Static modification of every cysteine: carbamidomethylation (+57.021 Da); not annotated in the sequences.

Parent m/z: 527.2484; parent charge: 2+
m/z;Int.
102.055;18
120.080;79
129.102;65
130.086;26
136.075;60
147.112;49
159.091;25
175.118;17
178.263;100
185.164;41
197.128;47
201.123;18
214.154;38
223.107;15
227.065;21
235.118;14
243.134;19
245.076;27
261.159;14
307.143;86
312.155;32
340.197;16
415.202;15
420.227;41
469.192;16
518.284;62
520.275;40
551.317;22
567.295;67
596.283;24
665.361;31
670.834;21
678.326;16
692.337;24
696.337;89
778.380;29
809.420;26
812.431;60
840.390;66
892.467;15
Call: EDIEFICK
Confidence in the match: secure, 99%
Alternatives: none in contention
Elemental formula: C46H72N10O16S; Monoisotopic mass: 1052.4848 Da; Precursor mass error: -2.5 ppm; Source protein: T-complex protein 1 subunit delta (CCT4, A0A096N3V6); Position in protein: 331-338; Observed mass: 1052.482 Da; Residues the ladder does not order: E1-D2
Interpreted peaks:
696.337 → y5
307.143 → y2
120.080 → imm. F
567.295 → y4
129.102 → y1-H2O
147.112 → y1
420.227 → y3
245.076 → b2
809.420 → y6
130.086 → y1-NH3
227.065 → b2-H2O
102.055 → a1
678.326 → y5-H2O
469.192 → b4-H2O

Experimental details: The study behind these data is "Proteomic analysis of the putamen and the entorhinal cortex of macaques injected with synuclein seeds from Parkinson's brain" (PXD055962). Sample conditions: organism: Papio (baboon). Proteolytic enzyme: trypsin. The instrument was Orbitrap Fusion Lumos, and the fragmentation method was HCD.